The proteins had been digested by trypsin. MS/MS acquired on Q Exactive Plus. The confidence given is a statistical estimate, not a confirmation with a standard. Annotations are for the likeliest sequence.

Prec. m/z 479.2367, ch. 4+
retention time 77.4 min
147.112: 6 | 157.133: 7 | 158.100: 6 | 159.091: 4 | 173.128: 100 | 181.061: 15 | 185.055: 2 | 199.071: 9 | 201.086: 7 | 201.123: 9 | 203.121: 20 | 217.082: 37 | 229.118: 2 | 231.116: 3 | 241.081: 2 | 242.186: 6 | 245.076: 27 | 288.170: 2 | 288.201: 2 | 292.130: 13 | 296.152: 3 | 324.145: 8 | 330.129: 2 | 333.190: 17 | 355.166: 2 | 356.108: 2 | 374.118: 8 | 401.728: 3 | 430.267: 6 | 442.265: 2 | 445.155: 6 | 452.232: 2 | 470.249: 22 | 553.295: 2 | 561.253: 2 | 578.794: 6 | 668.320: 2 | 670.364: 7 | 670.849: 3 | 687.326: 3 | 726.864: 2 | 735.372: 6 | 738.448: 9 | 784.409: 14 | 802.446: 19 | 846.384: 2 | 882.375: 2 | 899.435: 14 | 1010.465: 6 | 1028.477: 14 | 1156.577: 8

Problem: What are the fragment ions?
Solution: 147.112 y1, 159.091 Imm-W, 173.128 a2, 201.086 int EA, 201.123 b2, 217.082 int DE-CO, 229.118 int LD, 242.186 int IK, 245.076 int DE, 296.152 int HW-CO, 324.145 int HW, 330.129 int EEA, 333.190 y2, 356.108 int DEE-H2O, 374.118 int DEE, 442.265 int EAIK, 445.155 int DEEA, 470.249 y3, 578.794 y9^2, 670.364 y5, 670.849 y11^2, 726.864 y12-NH3^2, 735.372 y12^2, 784.409 y6, 899.435 y7, 1010.465 y8-H2O, 1028.477 y8, 1156.577 y9

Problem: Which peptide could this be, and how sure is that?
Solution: SLDEEAIKEN[+0.9840]NSIHWK
Match probability: 95%
Also possible: SLDEEAIKENN[+0.9840]SIHWK 5%
The fragments leave the site open.

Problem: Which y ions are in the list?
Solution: y1, y2, y3, y5, y6, y7, y8, y9, y11 and y12.

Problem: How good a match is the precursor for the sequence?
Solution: Computed m/z 479.2364, giving +0.5 ppm error.